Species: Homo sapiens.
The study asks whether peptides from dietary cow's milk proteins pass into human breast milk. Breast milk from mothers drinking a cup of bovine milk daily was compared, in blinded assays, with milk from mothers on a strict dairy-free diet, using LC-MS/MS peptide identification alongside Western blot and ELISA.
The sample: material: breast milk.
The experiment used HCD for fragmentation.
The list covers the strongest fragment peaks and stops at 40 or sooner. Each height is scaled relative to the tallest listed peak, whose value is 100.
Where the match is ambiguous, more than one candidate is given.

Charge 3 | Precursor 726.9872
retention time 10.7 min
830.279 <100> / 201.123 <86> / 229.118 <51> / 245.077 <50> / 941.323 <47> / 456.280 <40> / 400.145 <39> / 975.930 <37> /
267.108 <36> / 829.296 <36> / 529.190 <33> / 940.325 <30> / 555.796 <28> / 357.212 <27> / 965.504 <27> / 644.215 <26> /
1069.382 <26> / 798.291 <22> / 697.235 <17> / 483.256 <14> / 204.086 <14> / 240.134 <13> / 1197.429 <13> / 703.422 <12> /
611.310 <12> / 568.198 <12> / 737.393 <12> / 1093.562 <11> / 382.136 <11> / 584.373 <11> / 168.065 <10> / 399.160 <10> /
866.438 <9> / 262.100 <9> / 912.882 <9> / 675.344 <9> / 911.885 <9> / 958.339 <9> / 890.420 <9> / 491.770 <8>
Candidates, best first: {"VEKVKHEDQQQGEDEHQ(+0.98)D": "almost certain"}
Mods: deamidation on Q17; Calculated monoisotopic mass: 2177.9461 Da; Share of listed intensity explained: 81%; Backbone bonds with an ion: 11 of 17; Species: Homo sapiens; Measured neutral mass: 2177.940 Da; Residues whose order the peaks leave open: V1-E2, H6-D8, G12-E13, H16-D18
What each peak is: a2 201.123; b2 229.118; y2-18 245.077; HE internal 267.108; b3 357.212; y3-18 382.136; y3 400.145; b4 456.280; b8^2+ 483.256; y4 529.190; b5 584.373; b10^2+ 611.310; y5 644.215; b11^2+ 675.344; b6-18 703.422; y13^2+ 798.291; y7 830.279; b15^2+ 890.420; y15^2+ 911.885; y8-18 940.325; y8-17 941.323; y8 958.339; b8 965.504; y16^2+ 975.930; y9-17 1069.382; b9 1093.562; y10-17 1197.429